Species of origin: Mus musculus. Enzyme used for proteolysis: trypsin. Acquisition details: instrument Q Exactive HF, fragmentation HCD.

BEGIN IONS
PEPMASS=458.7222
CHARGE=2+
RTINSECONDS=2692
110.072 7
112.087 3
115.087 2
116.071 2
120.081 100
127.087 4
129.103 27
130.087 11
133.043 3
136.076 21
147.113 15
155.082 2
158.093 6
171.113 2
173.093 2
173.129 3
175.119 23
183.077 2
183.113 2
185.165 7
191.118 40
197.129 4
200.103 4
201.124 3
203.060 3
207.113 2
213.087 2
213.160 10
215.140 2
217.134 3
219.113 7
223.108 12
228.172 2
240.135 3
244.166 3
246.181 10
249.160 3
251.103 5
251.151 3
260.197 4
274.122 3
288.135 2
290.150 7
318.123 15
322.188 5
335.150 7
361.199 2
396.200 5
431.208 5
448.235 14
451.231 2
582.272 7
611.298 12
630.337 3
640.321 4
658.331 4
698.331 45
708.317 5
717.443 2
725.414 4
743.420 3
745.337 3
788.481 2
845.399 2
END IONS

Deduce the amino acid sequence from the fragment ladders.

The precursor, m/z 458.7222 with charge state 2+, has neutral mass 915.430 Da.

y series read C-terminus first; origin at water plus a proton (19.018):
y1 175.119: +156.101 = R
y2 335.150: +160.031 = C(+57.02)
y3 448.235: +113.085 = L/I
y4 611.298: +163.063 = Y
y5 698.331: +87.033 = S
y6 845.399: +147.068 = F
Delta (MH+ - last y): 71.04 = A

The match is the peptide AFSYIC[+57.0215]R. Its calculated mass is 915.427 Da. The steps do not tell L from I, so the letters chosen there are not shown by the ladders.

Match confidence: 0.99
Assignments:
175.119,y1
335.150,y2
448.235,y3
611.298,y4
698.331,y5
845.399,y6
219.113,b2
158.093,y1-NH3
318.123,y2-NH3
431.208,y3-NH3
288.135,b3-H2O
191.118,a2
223.108,internal-SY-CO
251.103,internal-SY
274.122,internal-IC[+57.0215]
112.087,Imm-R-NH3
120.081,Imm-F
133.043,Imm-C(cam)
136.076,Imm-Y